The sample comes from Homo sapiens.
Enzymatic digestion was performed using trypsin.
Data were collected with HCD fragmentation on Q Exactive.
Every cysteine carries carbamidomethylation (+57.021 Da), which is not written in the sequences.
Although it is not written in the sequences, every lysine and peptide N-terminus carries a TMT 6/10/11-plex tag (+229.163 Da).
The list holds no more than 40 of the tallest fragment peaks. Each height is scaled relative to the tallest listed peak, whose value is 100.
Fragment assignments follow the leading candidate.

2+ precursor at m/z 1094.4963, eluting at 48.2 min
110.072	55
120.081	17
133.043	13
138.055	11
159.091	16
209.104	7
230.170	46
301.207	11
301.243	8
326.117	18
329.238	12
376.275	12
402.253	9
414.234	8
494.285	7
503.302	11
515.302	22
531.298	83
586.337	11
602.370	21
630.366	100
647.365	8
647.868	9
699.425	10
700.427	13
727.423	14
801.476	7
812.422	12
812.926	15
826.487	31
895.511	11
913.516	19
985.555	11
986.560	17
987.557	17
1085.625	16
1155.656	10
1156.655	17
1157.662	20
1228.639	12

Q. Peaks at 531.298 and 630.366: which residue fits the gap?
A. Observed difference: 99.068. Matching residue: valine (V). Residue mass: 99.068.

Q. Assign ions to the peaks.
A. 120.081 is immonium F; 133.043 is immonium C(cam); 159.091 is immonium W; 230.170 is tag ion; 301.207 is b1; 326.117 is y2; 402.253 is b2; 503.302 is a3; 531.298 is b3; 602.370 is a4; 630.366 is b4; 699.425 is a5; 727.423 is b5; 826.487 is b6; 895.511 is b7-H2O; 913.516 is b7; 1228.639 is b9

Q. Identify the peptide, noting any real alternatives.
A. {"ATEVPVSWESFNNGDCF": "99%"}